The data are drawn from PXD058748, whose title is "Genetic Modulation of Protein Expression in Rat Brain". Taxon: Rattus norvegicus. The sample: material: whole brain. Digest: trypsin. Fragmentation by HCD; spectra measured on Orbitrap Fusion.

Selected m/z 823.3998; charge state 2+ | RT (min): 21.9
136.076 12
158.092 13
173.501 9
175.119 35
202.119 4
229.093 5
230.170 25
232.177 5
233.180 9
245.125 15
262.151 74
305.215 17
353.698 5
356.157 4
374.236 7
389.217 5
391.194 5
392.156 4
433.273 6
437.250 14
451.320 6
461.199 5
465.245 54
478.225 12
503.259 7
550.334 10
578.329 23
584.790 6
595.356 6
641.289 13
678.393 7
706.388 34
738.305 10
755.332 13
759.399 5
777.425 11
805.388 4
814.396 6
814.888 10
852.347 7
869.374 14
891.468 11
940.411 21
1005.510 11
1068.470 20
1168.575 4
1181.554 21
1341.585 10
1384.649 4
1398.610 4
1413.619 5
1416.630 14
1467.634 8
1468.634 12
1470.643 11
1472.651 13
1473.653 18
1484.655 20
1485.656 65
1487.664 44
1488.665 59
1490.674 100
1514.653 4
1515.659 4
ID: [TMTpro]-C[Carbamidomethyl]LQANNYSESR - confident, 99%
Calculated mass: 1644.7851 Da
Precursor error: -0.0 ppm
Intensity explained: 51%
Neutral mass: 1644.785 Da
Residues the ladder does not order: none
Ion assignments: 262.151 = y2; 465.245 = b1; 175.119 = y1; 706.388 = b3; 578.329 = b2; 940.411 = y8; 1181.554 = y10; 1068.470 = y9; 305.215 = tag ion; 245.125 = y2-NH3; 869.374 = y7; 437.250 = a1; 158.092 = y1-NH3; 755.332 = y6; 641.289 = y5; 136.076 = immonium Y; 478.225 = y4; 1005.510 = b6; 777.425 = b4; 891.468 = b5; 814.888 = precursor-NH3++; 550.334 = a2; 738.305 = y6-NH3; 678.393 = a3; 852.347 = y7-NH3; 814.396 = precursor-H2O++; 461.199 = y4-NH3; 391.194 = y3; 229.093 = int(NN); 1384.649 = b9; 392.156 = int(NNY); 1168.575 = b7